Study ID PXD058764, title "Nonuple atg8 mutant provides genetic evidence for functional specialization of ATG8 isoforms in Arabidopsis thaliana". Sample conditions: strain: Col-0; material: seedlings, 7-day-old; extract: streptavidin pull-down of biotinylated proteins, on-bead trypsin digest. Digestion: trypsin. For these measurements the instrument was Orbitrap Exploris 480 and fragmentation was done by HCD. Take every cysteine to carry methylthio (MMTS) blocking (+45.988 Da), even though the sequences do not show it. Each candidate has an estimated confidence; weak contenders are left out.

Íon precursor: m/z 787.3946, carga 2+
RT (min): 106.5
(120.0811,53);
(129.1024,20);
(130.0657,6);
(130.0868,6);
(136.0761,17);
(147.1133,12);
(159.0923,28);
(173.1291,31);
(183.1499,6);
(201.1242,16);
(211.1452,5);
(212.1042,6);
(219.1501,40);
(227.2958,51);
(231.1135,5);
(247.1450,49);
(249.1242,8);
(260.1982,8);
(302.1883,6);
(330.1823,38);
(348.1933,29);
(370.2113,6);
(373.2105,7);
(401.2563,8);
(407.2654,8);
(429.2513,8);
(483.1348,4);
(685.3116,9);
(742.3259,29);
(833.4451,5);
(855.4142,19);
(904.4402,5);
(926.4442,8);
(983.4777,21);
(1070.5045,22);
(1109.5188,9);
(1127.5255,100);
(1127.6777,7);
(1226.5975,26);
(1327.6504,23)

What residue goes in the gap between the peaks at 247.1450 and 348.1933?
The residue mass of threonine (T) is 101.0477, which matches the gap of 101.0483.

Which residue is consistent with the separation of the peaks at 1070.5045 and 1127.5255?
The gap is 57.0210, which matches glycine (G), residue mass 57.0215.

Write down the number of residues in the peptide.
Its length is 15 residues.

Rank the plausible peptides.
VFTVGSGALGCEFLK
ID confidence: 0.99
Alternative assignments: none in contention

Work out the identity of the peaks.
120.0811 imm F, 129.1024 y1-H2O, 130.0868 y1-NH3, 147.1133 y1, 173.1291 internal-TV-CO, 201.1242 internal-TV, 219.1501 a2, 231.1135 internal-FT-H2O, 247.1450 b2, 249.1242 internal-FT, 260.1982 y2, 330.1823 b3-H2O, 348.1933 b3, 407.2654 y3, 429.2513 b4-H2O, 483.1348 internal-GCEF, 685.3116 y5, 742.3259 y6, 855.4142 y7, 926.4442 y8, 983.4777 y9, 1070.5045 y10, 1109.5188 y11-H2O, 1127.5255 y11, 1226.5975 y12, 1327.6504 y13

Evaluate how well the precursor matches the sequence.
The theoretical value, m/z 787.3913, yields a relative error of +4.2 ppm.

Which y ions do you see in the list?
y1, y2, y3, y5, y6, y7, y8, y9, y10, y11, y12 and y13.

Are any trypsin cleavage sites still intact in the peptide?
No site was missed.

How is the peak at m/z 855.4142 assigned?
m/z 855.4142 is due to y7, that is, the last 7 residues (LGCEFLK), charge 1+.